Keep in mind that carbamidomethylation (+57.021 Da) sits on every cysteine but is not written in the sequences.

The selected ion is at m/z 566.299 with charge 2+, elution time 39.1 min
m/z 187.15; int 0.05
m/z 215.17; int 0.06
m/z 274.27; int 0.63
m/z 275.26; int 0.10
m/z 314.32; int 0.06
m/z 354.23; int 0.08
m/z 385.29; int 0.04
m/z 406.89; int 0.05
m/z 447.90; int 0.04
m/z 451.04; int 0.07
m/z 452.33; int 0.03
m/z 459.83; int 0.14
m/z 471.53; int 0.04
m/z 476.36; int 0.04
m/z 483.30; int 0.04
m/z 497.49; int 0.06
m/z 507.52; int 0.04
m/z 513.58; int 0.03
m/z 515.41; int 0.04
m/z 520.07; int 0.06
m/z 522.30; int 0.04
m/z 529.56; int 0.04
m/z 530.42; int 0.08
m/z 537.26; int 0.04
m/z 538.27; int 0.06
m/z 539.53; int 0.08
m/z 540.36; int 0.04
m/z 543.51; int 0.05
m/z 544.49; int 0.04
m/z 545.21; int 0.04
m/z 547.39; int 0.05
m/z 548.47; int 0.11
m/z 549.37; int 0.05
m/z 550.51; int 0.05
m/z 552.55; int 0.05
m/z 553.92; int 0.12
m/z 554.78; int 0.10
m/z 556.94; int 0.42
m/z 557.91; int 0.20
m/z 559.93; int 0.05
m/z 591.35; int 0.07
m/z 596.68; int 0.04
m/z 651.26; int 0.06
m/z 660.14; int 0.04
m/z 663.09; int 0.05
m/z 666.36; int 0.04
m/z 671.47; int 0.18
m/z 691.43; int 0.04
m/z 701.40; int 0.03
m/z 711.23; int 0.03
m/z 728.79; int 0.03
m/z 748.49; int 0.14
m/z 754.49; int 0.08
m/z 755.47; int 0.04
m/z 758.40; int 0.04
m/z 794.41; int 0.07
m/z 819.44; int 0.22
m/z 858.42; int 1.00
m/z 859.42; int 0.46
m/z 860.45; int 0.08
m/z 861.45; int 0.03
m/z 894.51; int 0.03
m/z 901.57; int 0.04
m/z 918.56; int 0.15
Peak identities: 858.42 b8, 274.27 y2, 859.42 b8 iso1, 459.83 y4, 794.41 y7-H2O
Best hit: FGDRVPADVR
How sure: very likely
Chemical formula: C49H78N16O15 | Monoisotopic mass: 1130.5833 Da | Explained intensity: 36% | Bond coverage: 2 of 9 | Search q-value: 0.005 | Observed mass: 1130.583 Da | Order not shown by the fragments: F1-P6, A7-D8, V9-R10

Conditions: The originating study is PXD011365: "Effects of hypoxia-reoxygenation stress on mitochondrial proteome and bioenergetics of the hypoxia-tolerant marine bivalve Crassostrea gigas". This sample is of Magallana gigas origin. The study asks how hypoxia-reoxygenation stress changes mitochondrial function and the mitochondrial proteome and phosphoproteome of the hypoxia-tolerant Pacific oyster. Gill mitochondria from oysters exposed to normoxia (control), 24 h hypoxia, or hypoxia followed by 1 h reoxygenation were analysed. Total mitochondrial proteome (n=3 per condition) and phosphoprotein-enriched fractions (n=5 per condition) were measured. Sample details: material: gill mitochondria; extract: phosphoprotein-enriched mitochondrial proteins. Proteins were subjected to digestion with trypsin. Fragmentation: CID. Fragment tolerance: 0.5 m/z.